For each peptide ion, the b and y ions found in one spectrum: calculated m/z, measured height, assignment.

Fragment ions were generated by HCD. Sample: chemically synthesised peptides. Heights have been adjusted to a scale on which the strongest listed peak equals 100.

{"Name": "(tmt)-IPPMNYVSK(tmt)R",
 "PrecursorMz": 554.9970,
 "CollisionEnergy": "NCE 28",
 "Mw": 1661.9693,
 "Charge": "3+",
 "data": [[175.119, 8, "y1"], [343.254, 30, "b1"], [563.816, 2, "y7++"], [612.342, 14, "y8++"], [619.409, 2, "y3"], [660.868, 100, "y9++"], [668.400, 10, "b4"], [744.936, 5, "b9++"], [782.443, 7, "b5"], [945.507, 2, "b6"], [995.584, 1, "y6"], [1223.677, 3, "y8"], [1320.730, 1, "y9"]]}

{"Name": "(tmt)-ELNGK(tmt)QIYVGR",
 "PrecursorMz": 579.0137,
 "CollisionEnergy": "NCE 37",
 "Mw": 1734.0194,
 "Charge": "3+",
 "data": [[175.119, 100, "y1"], [232.140, 15, "y2"], [359.213, 41, "b1"], [472.297, 13, "b2"], [494.272, 20, "y4"], [500.813, 48, "b5++"], [564.843, 97, "b6++"], [575.351, 6, "y8++"], [586.340, 21, "b3"], [621.385, 54, "b7++"], [632.372, 21, "y9++"], [643.361, 11, "b4"], [688.914, 63, "y10++"], [702.916, 49, "b8++"], [735.415, 10, "y6"], [752.450, 16, "b9++"], [780.961, 52, "b10++"]]}

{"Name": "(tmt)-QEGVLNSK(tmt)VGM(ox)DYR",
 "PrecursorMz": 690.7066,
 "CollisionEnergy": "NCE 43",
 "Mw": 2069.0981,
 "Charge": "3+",
 "data": [[175.119, 21, "y1"], [338.182, 100, "y2"], [358.229, 14, "b1"], [453.209, 2, "y3"], [487.271, 8, "b2"], [544.293, 12, "b3"], [643.361, 11, "b4"], [657.893, 5, "b8++"], [707.427, 1, "b9++"], [735.938, 2, "b10++"], [756.445, 5, "b5"], [870.488, 3, "b6"], [957.520, 2, "b7"]]}

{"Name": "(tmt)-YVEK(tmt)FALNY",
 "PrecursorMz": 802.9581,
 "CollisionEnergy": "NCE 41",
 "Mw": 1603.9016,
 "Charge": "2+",
 "data": [[182.081, 3, "y1"], [296.124, 5, "y2"], [393.234, 100, "b1"], [489.805, 47, "b4++"], [492.302, 54, "b2"], [563.339, 73, "b5++"], [598.858, 54, "b6++"], [621.345, 68, "b3"], [655.400, 12, "b7++"], [712.421, 9, "b8++"], [978.602, 6, "b4"], [984.572, 6, "y6"], [1113.614, 4, "y7"], [1125.671, 8, "b5"], [1196.708, 3, "b6"], [1212.683, 3, "y8"]]}

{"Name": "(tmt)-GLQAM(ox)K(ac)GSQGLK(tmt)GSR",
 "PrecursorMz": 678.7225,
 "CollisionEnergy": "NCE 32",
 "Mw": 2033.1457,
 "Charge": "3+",
 "data": [[175.119, 100, "y1"], [262.151, 7, "y2"], [287.192, 55, "b1"], [319.172, 46, "y3"], [338.719, 29, "y4++"], [395.261, 13, "y5++"], [400.276, 82, "b2"], [423.772, 49, "y6++"], [458.760, 20, "b6++"], [487.271, 33, "b7++"], [487.801, 49, "y7++"], [528.334, 88, "b3"], [530.787, 15, "b8++"], [531.317, 35, "y8++"], [559.828, 79, "y9++"], [599.371, 96, "b4"], [623.327, 32, "b10++"], [644.880, 88, "y10++"], [676.430, 14, "y4"], [718.398, 17, "y11++"], [746.407, 38, "b5"], [753.917, 29, "y12++"], [817.946, 36, "y13++"], [846.536, 25, "y6"], [858.498, 13, "b12++"], [874.488, 11, "y14++"], [916.512, 20, "b6"], [930.524, 40, "b14++"], [974.594, 13, "y7"], [1061.626, 8, "y8"], [1118.648, 25, "y9"]]}

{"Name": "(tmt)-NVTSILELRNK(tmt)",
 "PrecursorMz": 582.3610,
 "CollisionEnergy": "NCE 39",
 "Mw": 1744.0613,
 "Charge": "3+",
 "data": [[323.714, 4, "y3++"], [344.213, 63, "b1"], [376.276, 68, "y1"], [380.256, 90, "y4++"], [443.282, 29, "b2"], [490.319, 67, "y2"], [501.319, 6, "y6++"], [544.329, 32, "b3"], [601.377, 19, "y8++"], [628.382, 11, "b9++"], [631.361, 100, "b4"], [651.901, 18, "y9++"], [685.404, 6, "b10++"], [701.435, 15, "y10++"], [744.445, 64, "b5"], [759.504, 9, "y4"], [857.529, 30, "b6"], [888.546, 7, "y5"], [986.572, 33, "b7"], [1001.630, 16, "y6"], [1099.656, 5, "b8"], [1114.715, 7, "y7"], [1201.747, 13, "y8"], [1302.794, 16, "y9"], [1401.863, 6, "y10"]]}

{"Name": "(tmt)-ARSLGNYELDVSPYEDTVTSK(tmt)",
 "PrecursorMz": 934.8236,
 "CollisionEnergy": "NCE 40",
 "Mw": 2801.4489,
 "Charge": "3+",
 "data": [[272.674, 1, "b3++"], [301.207, 2, "b1"], [376.276, 18, "y1"], [414.748, 7, "b6++"], [457.308, 3, "b2"], [463.308, 26, "y2"], [496.280, 7, "b7++"], [544.340, 1, "b3"], [560.801, 39, "b8++"], [564.355, 47, "y3"], [617.343, 11, "b9++"], [663.424, 16, "y4"], [674.857, 100, "b10++"], [714.446, 2, "b5"], [724.391, 6, "b11++"], [764.472, 17, "y5"], [767.907, 5, "b12++"], [816.433, 2, "b13++"], [828.489, 7, "b6"], [879.498, 15, "y6"], [991.552, 4, "b7"], [1008.541, 11, "y7"], [1120.595, 15, "b8"], [1171.604, 6, "y8"], [1173.581, 2, "y19++"], [1233.679, 3, "b9"], [1268.657, 9, "y9"], [1348.706, 31, "b10"], [1355.689, 3, "y10"], [1447.774, 2, "b11"], [1534.806, 2, "b12"]]}

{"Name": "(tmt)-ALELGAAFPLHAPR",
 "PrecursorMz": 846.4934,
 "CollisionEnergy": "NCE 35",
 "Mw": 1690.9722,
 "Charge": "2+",
 "data": [[175.119, 18, "y1"], [272.172, 32, "y2"], [301.207, 91, "b1"], [343.209, 20, "y3"], [414.291, 54, "b2"], [419.240, 9, "y7++"], [480.268, 14, "y4"], [543.334, 100, "b3"], [656.418, 46, "b4"], [675.393, 26, "b11++"], [690.405, 43, "y6"], [710.911, 29, "b12++"], [713.440, 31, "b5"], [784.477, 34, "b6"], [837.473, 54, "y7"], [855.514, 59, "b7"], [908.510, 31, "y8"], [979.547, 19, "y9"], [1002.582, 72, "b8"], [1036.569, 83, "y10"], [1149.653, 70, "y11"], [1212.719, 32, "b10"], [1278.695, 58, "y12"], [1391.779, 63, "y13"], [1420.815, 9, "b12"]]}

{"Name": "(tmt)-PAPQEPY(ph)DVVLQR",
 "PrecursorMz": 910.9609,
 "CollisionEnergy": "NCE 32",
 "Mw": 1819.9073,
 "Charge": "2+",
 "data": [[175.119, 32, "y1"], [303.178, 13, "y2"], [398.260, 100, "b2"], [416.262, 24, "y3"], [515.330, 10, "y4"], [614.398, 45, "y5"], [623.371, 13, "b4"], [712.334, 6, "y11++"], [752.414, 49, "b5"], [1069.508, 36, "y8"], [1198.550, 5, "y9"], [1207.523, 18, "b8"], [1405.660, 13, "b10"], [1423.662, 40, "y11"], [1494.699, 7, "y12"], [1518.744, 5, "b11"], [1646.803, 10, "b12"]]}

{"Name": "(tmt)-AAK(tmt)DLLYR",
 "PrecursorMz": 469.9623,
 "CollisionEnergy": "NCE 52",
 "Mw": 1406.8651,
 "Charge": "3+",
 "data": [[175.119, 82, "y1"], [301.207, 31, "b1"], [338.182, 12, "y2"], [365.255, 11, "b3++"], [372.244, 22, "b2"], [422.768, 100, "b4++"], [451.266, 11, "y3"], [554.340, 3, "y7++"], [564.350, 41, "y4"], [679.377, 9, "y5"], [844.529, 3, "b4"]]}